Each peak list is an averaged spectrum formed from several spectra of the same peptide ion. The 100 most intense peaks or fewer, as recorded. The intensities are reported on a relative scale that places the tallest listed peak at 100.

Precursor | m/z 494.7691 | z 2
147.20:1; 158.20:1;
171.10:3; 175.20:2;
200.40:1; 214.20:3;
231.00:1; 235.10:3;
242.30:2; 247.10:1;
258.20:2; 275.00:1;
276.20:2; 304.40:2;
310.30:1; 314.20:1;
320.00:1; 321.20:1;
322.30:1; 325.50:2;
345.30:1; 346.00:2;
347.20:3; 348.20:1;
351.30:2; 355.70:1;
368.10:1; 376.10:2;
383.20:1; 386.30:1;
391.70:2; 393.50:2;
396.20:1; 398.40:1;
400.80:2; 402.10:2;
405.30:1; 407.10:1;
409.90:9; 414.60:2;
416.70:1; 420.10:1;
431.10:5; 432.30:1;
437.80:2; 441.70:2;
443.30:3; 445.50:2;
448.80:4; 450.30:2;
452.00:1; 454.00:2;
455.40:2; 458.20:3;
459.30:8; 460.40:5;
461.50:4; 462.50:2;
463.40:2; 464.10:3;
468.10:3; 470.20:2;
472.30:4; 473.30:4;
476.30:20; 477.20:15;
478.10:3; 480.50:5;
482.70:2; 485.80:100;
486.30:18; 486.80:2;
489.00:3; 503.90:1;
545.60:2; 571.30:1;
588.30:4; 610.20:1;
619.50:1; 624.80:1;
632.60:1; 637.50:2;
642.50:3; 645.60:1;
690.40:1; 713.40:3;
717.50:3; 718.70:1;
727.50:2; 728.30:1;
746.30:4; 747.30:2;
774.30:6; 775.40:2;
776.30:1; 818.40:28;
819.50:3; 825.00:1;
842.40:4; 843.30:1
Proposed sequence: AVTEQLAEK
Est. probability: 0.99
Other possibilities: none found
Theoretical neutral mass: 987.5237 Da | Share of listed intensity explained: 42% | Bond coverage: 5 of 8 | Protein: Mitochondrial fusion and transport protein ugo1 (ugo1, Q9UTF8) | Stretches of unproven order: A1-V2, T3-E4, Q5-L6
Peak labels: 171.10 -> b2 | 276.20 -> y2 | 347.20 -> y3 | 409.90 -> y7++ | 443.30 -> y4-NH3 | 485.80 -> p-H2O++ | 588.30 -> y5 | 713.40 -> b7 | 818.40 -> y7 | 819.50 -> y7 iso1 | 842.40 -> b8 | 843.30 -> b8 iso1

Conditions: The sample was sourced from Schizosaccharomyces pombe. MS2 fragmentation method: CID. MS2 resolution: low (0.5 m/z tolerance).